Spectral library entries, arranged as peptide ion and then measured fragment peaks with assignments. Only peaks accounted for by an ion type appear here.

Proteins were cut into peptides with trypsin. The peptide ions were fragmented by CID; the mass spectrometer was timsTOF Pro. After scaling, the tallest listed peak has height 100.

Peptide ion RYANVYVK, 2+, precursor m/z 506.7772
1012.548	100 [prec]
866.451	15 [b7]
849.418	1 [b7-NH3]
838.450	22 [a7]
767.381	48 [b6]
750.352	2 [b6-NH3]
693.386	1 [y6]
604.315	60 [b5]
587.296	5 [b5-NH3]
576.321	20 [a5]
498.264	2 [prec-NH3^2+]
409.239	4 [y3]
391.208	2 [b3]
384.194	1 [b6^2+]
363.210	1 [a3]
320.165	3 [b2]
303.164	1 [y5-NH3^2+]
303.143	1 [b2-NH3]
How sure: 0.98